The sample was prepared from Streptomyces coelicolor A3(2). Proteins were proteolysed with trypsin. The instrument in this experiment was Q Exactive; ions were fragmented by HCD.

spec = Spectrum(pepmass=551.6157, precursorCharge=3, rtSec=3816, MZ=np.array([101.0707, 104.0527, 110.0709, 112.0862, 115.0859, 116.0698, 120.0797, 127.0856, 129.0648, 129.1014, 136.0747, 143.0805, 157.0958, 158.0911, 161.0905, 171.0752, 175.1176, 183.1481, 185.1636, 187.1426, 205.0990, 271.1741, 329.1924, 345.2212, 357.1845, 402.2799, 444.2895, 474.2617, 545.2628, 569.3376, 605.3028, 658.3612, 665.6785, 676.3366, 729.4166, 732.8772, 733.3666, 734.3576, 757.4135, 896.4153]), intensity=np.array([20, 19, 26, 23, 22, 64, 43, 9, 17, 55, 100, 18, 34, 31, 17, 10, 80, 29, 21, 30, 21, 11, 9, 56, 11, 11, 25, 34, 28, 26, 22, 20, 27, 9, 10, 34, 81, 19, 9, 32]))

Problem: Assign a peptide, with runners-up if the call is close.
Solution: STAERIVYGAMEGLR
Reliability: confident
Alternatives: none

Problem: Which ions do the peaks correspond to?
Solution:
mz,ion
101.0707,internal-GA-CO
104.0527,Imm-M
112.0862,Imm-R-NH3
129.0648,internal-GA
136.0747,Imm-Y
158.0911,y1-NH3
161.0905,a2
171.0752,b2-H2O
175.1176,y1
271.1741,y2-NH3
345.2212,y3
357.1845,internal-AER
474.2617,y4
545.2628,b5
605.3028,y5
676.3366,y6
729.4166,a7
732.8772,y13 2+
733.3666,y7
757.4135,b7
896.4153,y8

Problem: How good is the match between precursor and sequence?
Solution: The m/z should be 551.6190 in theory, so the error is -6.0 ppm.